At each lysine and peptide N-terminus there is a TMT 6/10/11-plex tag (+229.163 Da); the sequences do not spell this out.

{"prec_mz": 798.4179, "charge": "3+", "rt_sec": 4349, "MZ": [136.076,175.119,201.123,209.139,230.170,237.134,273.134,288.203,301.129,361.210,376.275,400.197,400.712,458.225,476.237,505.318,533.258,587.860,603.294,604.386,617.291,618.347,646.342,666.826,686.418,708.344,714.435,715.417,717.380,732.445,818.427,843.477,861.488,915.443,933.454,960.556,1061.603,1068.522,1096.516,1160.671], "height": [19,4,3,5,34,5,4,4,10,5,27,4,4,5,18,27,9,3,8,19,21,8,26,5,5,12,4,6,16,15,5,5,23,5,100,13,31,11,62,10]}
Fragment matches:
ion	m/z
y1 +K	376.275
y2 +E	505.318
y3 +V	604.386
y4 +Q	732.445
y5 +E	861.488
y6 +V	960.556
y7 +T	1061.603
y8 +V	1160.671
b1 +M	361.210
b2 +D	476.237
b3 +G	533.258
b4 +I	646.342
b5 +A	717.380
b6 +T	818.427
b7 +D	933.454
b8 +Y	1096.516
b9++ +H	617.291
b10++ +V	666.826
y4-H2O	714.435
y4-NH3	715.417
y5-H2O	843.477
b2-H2O	458.225
b7-H2O	915.443
b11-H2O++	708.344
a4	618.347
a8	1068.522
internal-VT	201.123
internal-HV-CO	209.139
internal-HV	237.134
internal-YH-CO	273.134
internal-YH	301.129
internal-YHV	400.197
imm(Y)	136.076
tag ion	230.170
Suggested sequence: MDGIATDYHVTVEQVEK
Confidence: near certain, 99%
Other possibilities: none in contention
Theoretical neutral mass: 2392.2350 Da
Matched intensity: 95%
Bonds covered: 16 of 16
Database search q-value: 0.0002
Precursor neutral mass: 2392.232 Da
Order not shown by the fragments: none

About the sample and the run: The origin of the sample is Drosophila melanogaster. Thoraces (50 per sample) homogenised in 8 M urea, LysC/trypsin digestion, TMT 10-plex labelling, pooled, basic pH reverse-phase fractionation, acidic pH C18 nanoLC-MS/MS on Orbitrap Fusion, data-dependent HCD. Sample details: run type: fraction series; strain: w1118; material: thorax (skeletal muscle), male; mixed conditions: age 1 week and 8 weeks; fraction: 10. The digest was prepared with trypsin. Setup: Orbitrap Fusion, HCD.